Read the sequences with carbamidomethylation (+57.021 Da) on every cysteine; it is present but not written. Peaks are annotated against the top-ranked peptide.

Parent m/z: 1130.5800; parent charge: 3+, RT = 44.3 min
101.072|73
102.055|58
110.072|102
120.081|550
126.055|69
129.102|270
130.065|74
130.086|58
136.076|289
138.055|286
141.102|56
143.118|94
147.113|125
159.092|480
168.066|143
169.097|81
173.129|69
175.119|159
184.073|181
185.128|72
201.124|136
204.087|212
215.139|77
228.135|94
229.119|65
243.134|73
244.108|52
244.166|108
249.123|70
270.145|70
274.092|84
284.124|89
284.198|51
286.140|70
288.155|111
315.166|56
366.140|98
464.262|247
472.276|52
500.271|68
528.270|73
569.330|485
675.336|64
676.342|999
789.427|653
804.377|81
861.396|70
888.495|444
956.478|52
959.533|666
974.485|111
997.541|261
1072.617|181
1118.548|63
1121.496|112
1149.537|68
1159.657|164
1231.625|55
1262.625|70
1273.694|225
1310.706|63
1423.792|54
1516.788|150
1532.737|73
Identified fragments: 102.055 = immonium E, 120.081 = immonium F, 159.092 = immonium W, 173.129 = int(SL-CO), 175.119 = y_1, 185.128 = int(LA), 201.124 = int(SL), 215.139 = a_2, 228.135 = int(LN), 229.119 = int(DL), 243.134 = b_2, 244.108 = int(GW), 284.124 = int(PDA), 284.198 = int(LAV), 286.140 = int(DGL), 315.166 = int(NSL), 464.262 = y_4, 500.271 = a_5, 528.270 = b_5, 675.336 = b_6, 676.342 = y_6, 789.427 = y_7, 804.377 = b_7, 861.396 = b_8, 888.495 = y_8, 956.478 = b_9-H2O, 959.533 = y_9, 974.485 = b_9, 1072.617 = y_10, 1118.548 = b_11, 1159.657 = y_11, 1231.625 = b_12, 1273.694 = y_12, 1516.788 = y_14, 1532.737 = b_14
Suggested sequence: LEDGLFEGLGSLWDLNLGWNSLAVLPDAAFR via the M+1 peak
Posterior probability: 0.80
Other contenders: LEDGLFEGLGSLWDLN(+0.98)LGWNSLAVLPDAAFR (0.05)
Deamidation and a 13C precursor both add about 1 Da.
From protein: Insulin-like growth factor-binding protein complex acid labile subunit (IGFALS, P35858) | Neutral mass: 3388.718 Da (M+1 peak)

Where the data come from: Biological source: Homo sapiens. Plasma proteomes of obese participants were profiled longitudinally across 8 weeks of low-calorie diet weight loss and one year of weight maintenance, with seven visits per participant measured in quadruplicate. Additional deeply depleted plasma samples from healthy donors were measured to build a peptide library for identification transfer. Sample conditions: material: blood plasma; clinical group: obesity; extract: undepleted plasma digest. The proteins were cleaved with trypsin. Dissociation method: HCD.